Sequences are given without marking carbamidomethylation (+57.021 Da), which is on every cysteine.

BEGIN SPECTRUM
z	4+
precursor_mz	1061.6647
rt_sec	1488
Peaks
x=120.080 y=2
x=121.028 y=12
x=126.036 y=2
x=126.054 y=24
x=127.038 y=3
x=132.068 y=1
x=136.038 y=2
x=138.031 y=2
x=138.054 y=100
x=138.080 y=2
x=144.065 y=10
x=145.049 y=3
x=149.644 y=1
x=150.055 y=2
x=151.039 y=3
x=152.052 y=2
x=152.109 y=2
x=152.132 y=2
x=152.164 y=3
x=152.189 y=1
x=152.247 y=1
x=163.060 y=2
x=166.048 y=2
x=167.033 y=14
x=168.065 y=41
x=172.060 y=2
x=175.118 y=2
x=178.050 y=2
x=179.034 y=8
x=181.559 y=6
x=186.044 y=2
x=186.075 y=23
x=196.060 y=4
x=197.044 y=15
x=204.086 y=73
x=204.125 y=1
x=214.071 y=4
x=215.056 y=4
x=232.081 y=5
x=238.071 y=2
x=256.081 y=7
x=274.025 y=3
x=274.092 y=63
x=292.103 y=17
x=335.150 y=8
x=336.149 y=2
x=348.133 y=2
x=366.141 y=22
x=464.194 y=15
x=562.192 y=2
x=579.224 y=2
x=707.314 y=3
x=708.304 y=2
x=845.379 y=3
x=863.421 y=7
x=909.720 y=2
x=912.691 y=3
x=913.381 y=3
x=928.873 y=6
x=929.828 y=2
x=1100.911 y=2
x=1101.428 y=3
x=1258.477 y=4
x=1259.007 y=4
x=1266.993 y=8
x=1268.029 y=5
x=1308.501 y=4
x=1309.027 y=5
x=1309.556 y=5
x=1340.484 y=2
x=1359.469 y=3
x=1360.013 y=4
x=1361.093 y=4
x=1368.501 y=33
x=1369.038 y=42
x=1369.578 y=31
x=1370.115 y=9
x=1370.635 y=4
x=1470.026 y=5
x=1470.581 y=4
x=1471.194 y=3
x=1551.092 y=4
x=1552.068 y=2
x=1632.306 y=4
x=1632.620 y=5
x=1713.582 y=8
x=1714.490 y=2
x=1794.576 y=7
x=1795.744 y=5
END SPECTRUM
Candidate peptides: {"FAN[Glycan:HexNAc3Hex5NeuAc1]NTEGQCGTCTNDRKDECR": "90%"}
Mass error: +3.4 ppm
Intensity explained: 52%
Cleavages seen: 8 of 20
Protein match: Mucin-5AC (MUC5AC, P98088)
Residues whose order the peaks leave open: F1-E6, G7-C12, T13-D15
Matched peaks:
m/z 175.118: y(1)
m/z 335.150: y(2)
m/z 464.194: y(3)
m/z 579.224: y(4)
m/z 707.314: y(5)
m/z 863.421: y(6)
m/z 928.873: y(15)++
m/z 1340.484: b(12)
m/z 562.192: y(4)-NH3
m/z 138.054: oxonium HexNAc fragment
m/z 144.065: oxonium HexNAc fragment
m/z 168.065: oxonium HexNAc-2H2O
m/z 186.075: oxonium HexNAc-H2O
m/z 204.086: oxonium HexNAc
m/z 274.092: oxonium NeuAc-H2O
m/z 292.103: oxonium NeuAc
m/z 366.141: oxonium HexHexNAc
m/z 912.691: Y1+++
m/z 1266.993: Y0++
m/z 1551.092: Y3++
m/z 120.080: immonium F

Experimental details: Sample species: Homo sapiens. Proteins were proteolysed with trypsin. Run on Orbitrap Eclipse, fragmented with HCD.